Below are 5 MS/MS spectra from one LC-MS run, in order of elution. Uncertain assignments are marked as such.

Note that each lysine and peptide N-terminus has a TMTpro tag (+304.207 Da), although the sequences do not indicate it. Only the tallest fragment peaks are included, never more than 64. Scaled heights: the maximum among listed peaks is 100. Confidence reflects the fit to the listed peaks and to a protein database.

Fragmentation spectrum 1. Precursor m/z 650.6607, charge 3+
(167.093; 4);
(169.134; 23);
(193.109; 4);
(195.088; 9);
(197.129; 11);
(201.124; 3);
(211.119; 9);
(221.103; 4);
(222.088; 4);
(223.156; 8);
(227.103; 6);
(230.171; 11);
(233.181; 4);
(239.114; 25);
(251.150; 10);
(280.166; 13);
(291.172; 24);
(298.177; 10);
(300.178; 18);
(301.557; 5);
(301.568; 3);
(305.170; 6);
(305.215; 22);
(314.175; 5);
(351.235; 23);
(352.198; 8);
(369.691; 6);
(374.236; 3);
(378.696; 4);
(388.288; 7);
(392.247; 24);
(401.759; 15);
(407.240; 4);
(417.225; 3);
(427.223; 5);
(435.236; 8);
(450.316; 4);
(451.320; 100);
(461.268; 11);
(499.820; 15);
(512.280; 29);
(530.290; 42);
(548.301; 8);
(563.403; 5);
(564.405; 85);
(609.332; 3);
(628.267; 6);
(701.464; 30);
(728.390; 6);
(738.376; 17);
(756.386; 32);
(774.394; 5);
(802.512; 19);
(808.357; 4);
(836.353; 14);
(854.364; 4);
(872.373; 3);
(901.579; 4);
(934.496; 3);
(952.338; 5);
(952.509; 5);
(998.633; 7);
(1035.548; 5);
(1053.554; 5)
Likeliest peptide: SS[Phospho]S[Phospho]PEPVTHLK - fairly high
Elemental formula: C67[13C]14H136N16[15N]4O30P2 | Monoisotopic mass: 1948.9558 Da | Matched intensity: 62% | Backbone bonds with an ion: 7 of 10 | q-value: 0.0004 | Species: Mus musculus | Order not fixed by the main ion series: S2-E5
Ion assignments:
(167.093; 4) unassigned;
(169.134; 23) int PV-28;
(193.109; 4) unassigned;
(195.088; 9) unassigned;
(197.129; 11) int PV;
(201.124; 3) int VT;
(211.119; 9) int TH-28;
(221.103; 4) int TH-18;
(222.088; 4) unassigned;
(223.156; 8) int HL-28;
(227.103; 6) int PE;
(230.171; 11) unassigned;
(233.181; 4) unassigned;
(239.114; 25) int TH;
(251.150; 10) int HL;
(280.166; 13) int PVT-18;
(291.172; 24) unassigned;
(298.177; 10) int PVT;
(300.178; 18) unassigned;
(301.557; 5) unassigned;
(301.568; 3) unassigned;
(305.170; 6) unassigned;
(305.215; 22) whole tag;
(314.175; 5) unassigned;
(351.235; 23) y3(2+);
(352.198; 8) int THL;
(369.691; 6) unassigned;
(374.236; 3) unassigned;
(378.696; 4) unassigned;
(388.288; 7) unassigned;
(392.247; 24) b1;
(401.759; 15) y4(2+);
(407.240; 4) unassigned;
(417.225; 3) unassigned;
(427.223; 5) unassigned;
(435.236; 8) int PVTH;
(450.316; 4) unassigned;
(451.320; 100) y1;
(461.268; 11) b2-98;
(499.820; 15) y6(2+);
(512.280; 29) unassigned;
(530.290; 42) unassigned;
(548.301; 8) unassigned;
(563.403; 5) unassigned;
(564.405; 85) y2;
(609.332; 3) unassigned;
(628.267; 6) b3-98;
(701.464; 30) y3;
(728.390; 6) unassigned;
(738.376; 17) unassigned;
(756.386; 32) unassigned;
(774.394; 5) unassigned;
(802.512; 19) y4;
(808.357; 4) unassigned;
(836.353; 14) unassigned;
(854.364; 4) b5-98;
(872.373; 3) unassigned;
(901.579; 4) y5;
(934.496; 3) unassigned;
(952.338; 5) b5;
(952.509; 5) unassigned;
(998.633; 7) y6;
(1035.548; 5) unassigned;
(1053.554; 5) unassigned

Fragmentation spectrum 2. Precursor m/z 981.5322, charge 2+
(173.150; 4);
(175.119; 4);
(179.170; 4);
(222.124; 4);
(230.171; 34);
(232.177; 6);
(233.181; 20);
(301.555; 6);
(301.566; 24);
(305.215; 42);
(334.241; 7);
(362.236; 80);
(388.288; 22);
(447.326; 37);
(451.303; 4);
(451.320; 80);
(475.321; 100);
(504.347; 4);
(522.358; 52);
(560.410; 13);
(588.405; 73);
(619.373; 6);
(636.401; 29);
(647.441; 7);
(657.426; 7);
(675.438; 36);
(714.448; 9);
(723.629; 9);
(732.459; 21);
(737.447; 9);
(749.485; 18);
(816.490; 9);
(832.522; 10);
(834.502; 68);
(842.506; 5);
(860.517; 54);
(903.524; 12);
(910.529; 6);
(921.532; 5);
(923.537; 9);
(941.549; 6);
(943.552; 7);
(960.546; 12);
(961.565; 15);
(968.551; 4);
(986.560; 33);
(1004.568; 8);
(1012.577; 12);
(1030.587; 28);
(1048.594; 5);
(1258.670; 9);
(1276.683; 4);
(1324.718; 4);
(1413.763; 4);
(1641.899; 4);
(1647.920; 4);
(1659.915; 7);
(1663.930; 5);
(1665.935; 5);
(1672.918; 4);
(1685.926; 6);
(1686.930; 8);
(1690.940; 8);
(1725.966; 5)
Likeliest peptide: GLLSGQTS[Phospho]PTNAK - high
Elemental formula: C69[13C]14H143N18[15N]4O29P | Monoisotopic mass: 1961.0480 Da | Matched intensity: 72% | Backbone bonds with an ion: 12 of 12 | Species: Mus musculus | Order not fixed by the main ion series: none
Ion assignments:
(173.150; 4) unassigned;
(175.119; 4) unassigned;
(179.170; 4) unassigned;
(222.124; 4) unassigned;
(230.171; 34) unassigned;
(232.177; 6) unassigned;
(233.181; 20) unassigned;
(301.555; 6) unassigned;
(301.566; 24) unassigned;
(305.215; 42) whole tag;
(334.241; 7) a1;
(362.236; 80) b1;
(388.288; 22) unassigned;
(447.326; 37) a2;
(451.303; 4) unassigned;
(451.320; 80) y1;
(475.321; 100) b2;
(504.347; 4) y2-18;
(522.358; 52) y2;
(560.410; 13) a3;
(588.405; 73) b3;
(619.373; 6) y3-17;
(636.401; 29) y3;
(647.441; 7) a4;
(657.426; 7) b4-18;
(675.438; 36) b4;
(714.448; 9) b5-18;
(723.629; 9) unassigned;
(732.459; 21) b5;
(737.447; 9) y4;
(749.485; 18) unassigned;
(816.490; 9) y5-18;
(832.522; 10) a6;
(834.502; 68) y5;
(842.506; 5) b6-18;
(860.517; 54) b6;
(903.524; 12) y6-98;
(910.529; 6) unassigned;
(921.532; 5) unassigned;
(923.537; 9) unassigned;
(941.549; 6) unassigned;
(943.552; 7) b7-18;
(960.546; 12) unassigned;
(961.565; 15) b7;
(968.551; 4) unassigned;
(986.560; 33) unassigned;
(1004.568; 8) y7-98;
(1012.577; 12) unassigned;
(1030.587; 28) b8-98;
(1048.594; 5) unassigned;
(1258.670; 9) unassigned;
(1276.683; 4) y10-98;
(1324.718; 4) unassigned;
(1413.763; 4) b12-98;
(1641.899; 4) unassigned;
(1647.920; 4) unassigned;
(1659.915; 7) unassigned;
(1663.930; 5) unassigned;
(1665.935; 5) unassigned;
(1672.918; 4) unassigned;
(1685.926; 6) unassigned;
(1686.930; 8) unassigned;
(1690.940; 8) unassigned;
(1725.966; 5) unassigned

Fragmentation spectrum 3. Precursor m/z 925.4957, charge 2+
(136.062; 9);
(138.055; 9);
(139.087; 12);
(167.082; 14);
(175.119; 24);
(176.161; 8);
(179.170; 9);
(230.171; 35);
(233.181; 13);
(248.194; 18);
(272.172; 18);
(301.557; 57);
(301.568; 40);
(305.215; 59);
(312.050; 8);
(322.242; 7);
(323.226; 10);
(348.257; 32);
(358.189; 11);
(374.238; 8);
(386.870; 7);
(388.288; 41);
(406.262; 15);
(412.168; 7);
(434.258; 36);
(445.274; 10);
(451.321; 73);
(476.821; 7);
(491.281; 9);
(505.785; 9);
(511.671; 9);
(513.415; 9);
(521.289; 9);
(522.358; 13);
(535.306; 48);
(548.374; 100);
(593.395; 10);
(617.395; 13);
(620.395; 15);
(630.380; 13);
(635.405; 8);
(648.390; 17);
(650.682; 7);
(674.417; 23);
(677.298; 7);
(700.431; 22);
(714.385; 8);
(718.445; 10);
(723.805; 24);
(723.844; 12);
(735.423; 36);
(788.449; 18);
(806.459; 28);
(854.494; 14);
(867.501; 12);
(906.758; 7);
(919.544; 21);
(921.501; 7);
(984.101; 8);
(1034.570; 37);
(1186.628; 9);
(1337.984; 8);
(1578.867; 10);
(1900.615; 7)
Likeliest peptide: ETISAIDTS[Phospho]PK - medium; else ETISAIDT[Phospho]SPK - very low
The fragments leave the site open.
Species: Mus musculus
Ion assignments for the first candidate:
(136.062; 9) unassigned;
(138.055; 9) unassigned;
(139.087; 12) unassigned;
(167.082; 14) unassigned;
(175.119; 24) unassigned;
(176.161; 8) unassigned;
(179.170; 9) unassigned;
(230.171; 35) unassigned;
(233.181; 13) unassigned;
(248.194; 18) unassigned;
(272.172; 18) unassigned;
(301.557; 57) unassigned;
(301.568; 40) unassigned;
(305.215; 59) whole tag;
(312.050; 8) unassigned;
(322.242; 7) unassigned;
(323.226; 10) unassigned;
(348.257; 32) unassigned;
(358.189; 11) unassigned;
(374.238; 8) unassigned;
(386.870; 7) unassigned;
(388.288; 41) unassigned;
(406.262; 15) a1;
(412.168; 7) unassigned;
(434.258; 36) b1;
(445.274; 10) unassigned;
(451.321; 73) y1;
(476.821; 7) unassigned;
(491.281; 9) unassigned;
(505.785; 9) unassigned;
(511.671; 9) unassigned;
(513.415; 9) unassigned;
(521.289; 9) unassigned;
(522.358; 13) unassigned;
(535.306; 48) b2;
(548.374; 100) y2;
(593.395; 10) unassigned;
(617.395; 13) y3-98;
(620.395; 15) a3;
(630.380; 13) b3-18;
(635.405; 8) unassigned;
(648.390; 17) b3;
(650.682; 7) unassigned;
(674.417; 23) unassigned;
(677.298; 7) unassigned;
(700.431; 22) unassigned;
(714.385; 8) unassigned;
(718.445; 10) y4-98;
(723.805; 24) unassigned;
(723.844; 12) unassigned;
(735.423; 36) b4;
(788.449; 18) b5-18;
(806.459; 28) b5;
(854.494; 14) unassigned;
(867.501; 12) unassigned;
(906.758; 7) unassigned;
(919.544; 21) b6;
(921.501; 7) unassigned;
(984.101; 8) unassigned;
(1034.570; 37) b7;
(1186.628; 9) unassigned;
(1337.984; 8) unassigned;
(1578.867; 10) unassigned;
(1900.615; 7) unassigned

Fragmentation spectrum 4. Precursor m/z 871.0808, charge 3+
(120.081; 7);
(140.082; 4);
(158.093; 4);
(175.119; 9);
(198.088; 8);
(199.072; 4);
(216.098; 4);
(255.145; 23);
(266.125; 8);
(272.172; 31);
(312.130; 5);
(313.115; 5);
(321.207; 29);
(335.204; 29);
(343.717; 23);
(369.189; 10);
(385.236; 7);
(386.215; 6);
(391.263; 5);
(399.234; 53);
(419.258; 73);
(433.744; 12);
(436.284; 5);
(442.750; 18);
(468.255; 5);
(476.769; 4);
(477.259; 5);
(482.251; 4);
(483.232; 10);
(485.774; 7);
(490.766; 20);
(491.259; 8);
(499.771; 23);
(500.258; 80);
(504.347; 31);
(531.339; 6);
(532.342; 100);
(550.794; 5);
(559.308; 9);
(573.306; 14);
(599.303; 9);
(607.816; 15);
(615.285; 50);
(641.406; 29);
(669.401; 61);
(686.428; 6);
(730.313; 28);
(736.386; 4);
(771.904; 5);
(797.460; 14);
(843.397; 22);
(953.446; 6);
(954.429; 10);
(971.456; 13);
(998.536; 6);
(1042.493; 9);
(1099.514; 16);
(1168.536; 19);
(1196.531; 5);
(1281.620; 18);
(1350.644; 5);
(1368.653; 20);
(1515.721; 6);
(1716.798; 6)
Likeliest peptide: NLHQSNFSLS[Phospho]GAQIDDNNPR - fairly high; else NLHQSNFS[Phospho]LSGAQIDDNNPR - very low
The fragments leave the site open.
Elemental formula: C100[13C]7H169N32[15N]2O40P | Monoisotopic mass: 2610.2148 Da | Matched intensity: 87% | Backbone bonds with an ion: 17 of 19 | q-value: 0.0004 | Species: Mus musculus | Order not fixed by the main ion series: S8-S10
Ion assignments for the first candidate:
(120.081; 7) Imm-F;
(140.082; 4) unassigned;
(158.093; 4) y1-17;
(175.119; 9) y1;
(198.088; 8) int QS-18;
(199.072; 4) unassigned;
(216.098; 4) int QS;
(255.145; 23) y2-17;
(266.125; 8) int HQ;
(272.172; 31) y2;
(312.130; 5) unassigned;
(313.115; 5) unassigned;
(321.207; 29) unassigned;
(335.204; 29) b3(2+);
(343.717; 23) unassigned;
(369.189; 10) y3-17;
(385.236; 7) unassigned;
(386.215; 6) y3;
(391.263; 5) a1;
(399.234; 53) b4(2+);
(419.258; 73) b1;
(433.744; 12) b5-18(2+);
(436.284; 5) unassigned;
(442.750; 18) b5(2+);
(468.255; 5) unassigned;
(476.769; 4) unassigned;
(477.259; 5) unassigned;
(482.251; 4) y4-18;
(483.232; 10) y4-17;
(485.774; 7) unassigned;
(490.766; 20) b6-18(2+);
(491.259; 8) b6-17(2+);
(499.771; 23) b6(2+);
(500.258; 80) y4;
(504.347; 31) a2;
(531.339; 6) unassigned;
(532.342; 100) b2;
(550.794; 5) unassigned;
(559.308; 9) unassigned;
(573.306; 14) b7(2+);
(599.303; 9) unassigned;
(607.816; 15) b8-18(2+);
(615.285; 50) y5;
(641.406; 29) a3;
(669.401; 61) b3;
(686.428; 6) unassigned;
(730.313; 28) y6;
(736.386; 4) b11-98(2+);
(771.904; 5) b12-98(2+);
(797.460; 14) b4;
(843.397; 22) y7;
(953.446; 6) y8-18;
(954.429; 10) y8-17;
(971.456; 13) y8;
(998.536; 6) b6;
(1042.493; 9) y9;
(1099.514; 16) y10;
(1168.536; 19) y11-98;
(1196.531; 5) unassigned;
(1281.620; 18) y12-98;
(1350.644; 5) unassigned;
(1368.653; 20) y13-98;
(1515.721; 6) y14-98;
(1716.798; 6) y16-98

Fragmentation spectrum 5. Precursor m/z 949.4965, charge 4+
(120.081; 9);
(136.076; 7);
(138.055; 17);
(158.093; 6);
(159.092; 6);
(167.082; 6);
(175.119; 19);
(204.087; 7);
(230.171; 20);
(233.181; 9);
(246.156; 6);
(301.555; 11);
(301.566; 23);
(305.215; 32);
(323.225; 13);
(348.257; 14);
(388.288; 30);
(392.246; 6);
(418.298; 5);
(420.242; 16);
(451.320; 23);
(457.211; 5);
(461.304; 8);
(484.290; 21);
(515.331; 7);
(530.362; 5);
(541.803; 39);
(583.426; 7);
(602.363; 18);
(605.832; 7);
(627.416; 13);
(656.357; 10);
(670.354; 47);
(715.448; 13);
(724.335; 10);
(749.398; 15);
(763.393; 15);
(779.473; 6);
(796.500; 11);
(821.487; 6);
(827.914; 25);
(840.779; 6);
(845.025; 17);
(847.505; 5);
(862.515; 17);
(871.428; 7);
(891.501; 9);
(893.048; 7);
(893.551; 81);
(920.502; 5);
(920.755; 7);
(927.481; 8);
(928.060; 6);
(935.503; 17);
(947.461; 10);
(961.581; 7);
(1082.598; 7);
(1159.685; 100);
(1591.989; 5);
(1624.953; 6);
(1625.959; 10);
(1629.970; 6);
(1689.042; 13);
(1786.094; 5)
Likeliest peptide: DKDDQEWESTS[Phospho]PPKPTVFISGVIAR - fairly high
Elemental formula: C148[13C]21H268N35[15N]6O54P | Monoisotopic mass: 3793.9750 Da | Matched intensity: 63% | Backbone bonds with an ion: 19 of 24 | Species: Mus musculus | Order not fixed by the main ion series: K2-D3, T10-S11, P15-T16, G21-I23
Ion assignments:
(120.081; 9) Imm-F;
(136.076; 7) unassigned;
(138.055; 17) unassigned;
(158.093; 6) y1-17;
(159.092; 6) Imm-W;
(167.082; 6) unassigned;
(175.119; 19) y1;
(204.087; 7) unassigned;
(230.171; 20) unassigned;
(233.181; 9) unassigned;
(246.156; 6) y2;
(301.555; 11) unassigned;
(301.566; 23) unassigned;
(305.215; 32) whole tag;
(323.225; 13) unassigned;
(348.257; 14) unassigned;
(388.288; 30) unassigned;
(392.246; 6) a1;
(418.298; 5) unassigned;
(420.242; 16) b1;
(451.320; 23) unassigned;
(457.211; 5) unassigned;
(461.304; 8) unassigned;
(484.290; 21) b3(2+);
(515.331; 7) y5;
(530.362; 5) int PK;
(541.803; 39) b4(2+);
(583.426; 7) unassigned;
(602.363; 18) y6;
(605.832; 7) b5(2+);
(627.416; 13) int PPK;
(656.357; 10) unassigned;
(670.354; 47) b6(2+);
(715.448; 13) y7;
(724.335; 10) unassigned;
(749.398; 15) unassigned;
(763.393; 15) b7(2+);
(779.473; 6) unassigned;
(796.500; 11) y12(2+);
(821.487; 6) unassigned;
(827.914; 25) b8(2+);
(840.779; 6) unassigned;
(845.025; 17) y13(2+);
(847.505; 5) unassigned;
(862.515; 17) y8;
(871.428; 7) b9(2+);
(891.501; 9) unassigned;
(893.048; 7) unassigned;
(893.551; 81) y14(2+);
(920.502; 5) unassigned;
(920.755; 7) unassigned;
(927.481; 8) unassigned;
(928.060; 6) y15-98(2+);
(935.503; 17) unassigned;
(947.461; 10) unassigned;
(961.581; 7) y9;
(1082.598; 7) b4;
(1159.685; 100) y11;
(1591.989; 5) y12;
(1624.953; 6) unassigned;
(1625.959; 10) unassigned;
(1629.970; 6) unassigned;
(1689.042; 13) y13;
(1786.094; 5) y14

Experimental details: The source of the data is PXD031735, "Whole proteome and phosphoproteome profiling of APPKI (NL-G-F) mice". The sample derives from Mus musculus. The sample was digested using trypsin. Fragmentation: HCD; instrument: Q Exactive HF.